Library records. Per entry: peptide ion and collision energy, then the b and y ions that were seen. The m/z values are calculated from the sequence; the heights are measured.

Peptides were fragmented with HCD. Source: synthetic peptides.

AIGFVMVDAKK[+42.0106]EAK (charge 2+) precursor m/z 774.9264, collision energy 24
147.113	20	y1
185.128	5	b2
218.150	18	y2
242.150	8	b3
389.218	20	b4
488.287	17	b5
580.821	25	y10^2
619.327	9	b6
645.393	6	y5
654.355	20	y11^2
682.866	100	y12^2
716.430	20	y6
718.396	10	b7
831.457	47	y7
930.525	40	y8
1061.566	99	y9
1160.634	65	y10
1331.703	9	b12
1364.724	28	y12

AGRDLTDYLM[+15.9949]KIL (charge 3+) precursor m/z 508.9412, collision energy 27
132.102	66	y1
187.144	3	y3^2
245.186	6	y2
257.143	2	b5^2
260.662	3	y4^2
285.167	8	b3
307.666	21	b6^2
317.204	30	y5^2
365.180	50	b7^2
373.281	25	y3
398.736	28	y6^2
400.194	9	b4
446.712	26	b8^2
456.249	28	y7^2
503.254	10	b9^2
513.278	24	b5
520.316	81	y4
576.771	12	b10^2
614.326	27	b6
633.400	50	y5
640.819	30	b11^2
697.361	68	b12^2
727.390	1	y12^2
729.353	100	b7
796.464	18	y6
892.416	51	b8
911.491	11	y7
1005.500	14	b9
1152.535	18	b10
1280.630	3	b11

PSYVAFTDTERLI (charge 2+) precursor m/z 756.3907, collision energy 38
132.102	9	y1
185.092	74	b2
245.186	6	y2
348.155	67	b3
401.287	27	y3
447.224	23	b4
530.330	7	y4
631.377	94	y5
746.404	27	y6
847.452	35	y7
994.520	55	y8
1065.557	100	y9
1164.626	35	y10
1327.689	20	y11
1414.721	18	y12